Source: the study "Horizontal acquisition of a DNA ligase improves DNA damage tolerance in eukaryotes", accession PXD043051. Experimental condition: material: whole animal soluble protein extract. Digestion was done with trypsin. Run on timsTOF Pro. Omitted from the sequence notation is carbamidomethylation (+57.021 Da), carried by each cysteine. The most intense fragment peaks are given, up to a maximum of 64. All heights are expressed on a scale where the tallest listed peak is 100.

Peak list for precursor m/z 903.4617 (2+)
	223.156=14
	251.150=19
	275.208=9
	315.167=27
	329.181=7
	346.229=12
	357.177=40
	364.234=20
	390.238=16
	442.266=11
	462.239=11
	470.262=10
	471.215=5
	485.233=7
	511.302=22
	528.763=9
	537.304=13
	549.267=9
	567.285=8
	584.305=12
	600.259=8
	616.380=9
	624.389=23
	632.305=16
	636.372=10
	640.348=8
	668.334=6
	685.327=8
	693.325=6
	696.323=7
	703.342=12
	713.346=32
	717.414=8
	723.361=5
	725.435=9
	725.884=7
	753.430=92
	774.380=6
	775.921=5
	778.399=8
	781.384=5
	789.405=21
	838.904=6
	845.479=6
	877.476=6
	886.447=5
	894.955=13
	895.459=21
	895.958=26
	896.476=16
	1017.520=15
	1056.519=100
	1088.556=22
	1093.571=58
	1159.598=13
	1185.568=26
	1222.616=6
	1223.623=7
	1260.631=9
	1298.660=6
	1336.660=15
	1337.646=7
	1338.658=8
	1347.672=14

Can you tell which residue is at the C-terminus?
The residue is lysine (K).

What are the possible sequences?
LDQLNEPTCVVFDKK [99%]

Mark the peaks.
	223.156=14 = n/a
	251.150=19 = n/a
	275.208=9 = y2
	315.167=27 = n/a
	329.181=7 = a3
	346.229=12 = n/a
	357.177=40 = b3
	364.234=20 = n/a
	390.238=16 = y3
	442.266=11 = a4
	462.239=11 = n/a
	470.262=10 = b4
	471.215=5 = n/a
	485.233=7 = internal-QLNE
	511.302=22 = n/a
	528.763=9 = n/a
	537.304=13 = y4
	549.267=9 = n/a
	567.285=8 = b5-NH3
	584.305=12 = b5
	600.259=8 = n/a
	616.380=9 = n/a
	624.389=23 = n/a
	632.305=16 = n/a
	636.372=10 = y5
	640.348=8 = n/a
	668.334=6 = n/a
	685.327=8 = n/a
	693.325=6 = n/a
	696.323=7 = b6-NH3
	703.342=12 = n/a
	713.346=32 = b6
	717.414=8 = n/a
	723.361=5 = n/a
	725.435=9 = n/a
	725.884=7 = n/a
	753.430=92 = n/a
	774.380=6 = n/a
	775.921=5 = n/a
	778.399=8 = n/a
	781.384=5 = n/a
	789.405=21 = y13++
	838.904=6 = n/a
	845.479=6 = n/a
	877.476=6 = n/a
	886.447=5 = n/a
	894.955=13 = prec-NH3++
	895.459=21 = prec-NH3++ isotope
	895.958=26 = prec-NH3++ 2nd isotope
	896.476=16 = n/a
	1017.520=15 = n/a
	1056.519=100 = n/a
	1088.556=22 = n/a
	1093.571=58 = y9
	1159.598=13 = n/a
	1185.568=26 = n/a
	1222.616=6 = y10
	1223.623=7 = y10 isotope
	1260.631=9 = n/a
	1298.660=6 = n/a
	1336.660=15 = y11
	1337.646=7 = n/a
	1338.658=8 = n/a
	1347.672=14 = n/a

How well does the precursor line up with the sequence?
Theoretical m/z 903.4587; mass error +3.3 ppm.

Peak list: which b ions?
b3, b4, b5 and b6.

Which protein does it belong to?
Uncharacterized protein (EDS130_LOCUS38325, A0A815BSS8, Adineta ricciae), residues 269 to 283 (not unique: other genes encoding it, 1).